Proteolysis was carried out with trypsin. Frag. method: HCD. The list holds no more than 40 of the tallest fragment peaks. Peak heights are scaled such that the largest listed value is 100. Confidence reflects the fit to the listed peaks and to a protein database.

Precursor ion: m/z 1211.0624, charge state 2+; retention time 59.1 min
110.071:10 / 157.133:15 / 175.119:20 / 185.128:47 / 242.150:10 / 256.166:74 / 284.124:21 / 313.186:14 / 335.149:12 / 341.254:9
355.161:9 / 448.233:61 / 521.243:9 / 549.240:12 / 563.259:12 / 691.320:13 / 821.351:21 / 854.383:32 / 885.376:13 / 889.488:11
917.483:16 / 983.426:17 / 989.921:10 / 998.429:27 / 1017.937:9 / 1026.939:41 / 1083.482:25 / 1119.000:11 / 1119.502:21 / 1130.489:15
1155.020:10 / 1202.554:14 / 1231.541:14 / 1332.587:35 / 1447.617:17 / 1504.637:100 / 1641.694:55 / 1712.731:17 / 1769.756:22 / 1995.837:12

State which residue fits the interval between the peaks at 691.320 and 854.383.
Delta = 163.063; match: tyrosine (Y) (residue mass 163.063).

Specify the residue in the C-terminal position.
Arginine, R.

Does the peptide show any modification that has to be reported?
Yes, specifically carbamidomethylation on C21.

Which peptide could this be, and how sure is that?
LAALGPEGAHGDTTFEYQDLC[+57.0215]R
Confidence: 0.99
Alternatives: -

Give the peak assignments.
110.071 = imm. H, 157.133 = a2, 175.119 = y1, 185.128 = b2, 242.150 = int. ALG, 256.166 = b3, 284.124 = int. GPE, 313.186 = int. AALG, 335.149 = y2, 355.161 = int. PEGA, 448.233 = y3, 549.240 = int. PEGAHG, 563.259 = y4, 691.320 = y5, 821.351 = y13++, 854.383 = y6, 885.376 = y15++, 889.488 = a10, 917.483 = b10, 983.426 = y7, 989.921 = y17-NH3++, 998.429 = y17++, 1017.937 = y18-H2O++, 1026.939 = y18++, 1083.482 = y19++, 1119.000 = y20++, 1119.502 = y20++ 13C, 1130.489 = y8, 1202.554 = parent-NH3++, 1231.541 = y9, 1332.587 = y10, 1447.617 = y11, 1504.637 = y12, 1641.694 = y13, 1712.731 = y14, 1769.756 = y15, 1995.837 = y17

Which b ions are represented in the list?
b2, b3 and b10.